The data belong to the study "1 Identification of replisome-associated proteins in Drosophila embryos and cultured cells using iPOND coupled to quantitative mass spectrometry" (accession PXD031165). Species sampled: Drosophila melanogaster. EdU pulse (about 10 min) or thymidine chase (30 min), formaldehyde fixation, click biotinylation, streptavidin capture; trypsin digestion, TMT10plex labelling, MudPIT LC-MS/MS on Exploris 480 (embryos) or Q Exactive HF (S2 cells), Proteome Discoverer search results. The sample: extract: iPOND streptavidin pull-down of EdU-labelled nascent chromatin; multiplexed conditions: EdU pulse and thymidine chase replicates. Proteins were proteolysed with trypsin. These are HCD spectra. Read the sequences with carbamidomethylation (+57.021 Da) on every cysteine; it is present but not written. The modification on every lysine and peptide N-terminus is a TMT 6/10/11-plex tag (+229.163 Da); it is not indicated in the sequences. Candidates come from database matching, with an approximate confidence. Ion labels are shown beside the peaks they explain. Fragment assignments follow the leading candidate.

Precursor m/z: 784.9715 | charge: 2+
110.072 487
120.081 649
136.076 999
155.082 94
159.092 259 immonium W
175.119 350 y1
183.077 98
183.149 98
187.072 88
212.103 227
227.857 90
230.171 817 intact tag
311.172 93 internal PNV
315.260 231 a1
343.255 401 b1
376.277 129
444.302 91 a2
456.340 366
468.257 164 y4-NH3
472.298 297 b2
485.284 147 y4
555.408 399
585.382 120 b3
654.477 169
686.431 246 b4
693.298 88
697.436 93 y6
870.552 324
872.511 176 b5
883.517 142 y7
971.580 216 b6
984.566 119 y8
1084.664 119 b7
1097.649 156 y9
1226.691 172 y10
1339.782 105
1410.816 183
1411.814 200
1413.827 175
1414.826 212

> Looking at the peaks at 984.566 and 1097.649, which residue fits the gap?
The interval measures 113.083 and matches leucine or isoleucine (L/I), residue mass 113.084.

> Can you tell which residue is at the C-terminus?
R, that is, arginine.

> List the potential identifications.
LELTWVLPNVR
Est. probability: 99%

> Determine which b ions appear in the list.
b1, b2, b3, b4, b5, b6 and b7.

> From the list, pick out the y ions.
y1, y4, y6, y7, y8, y9 and y10.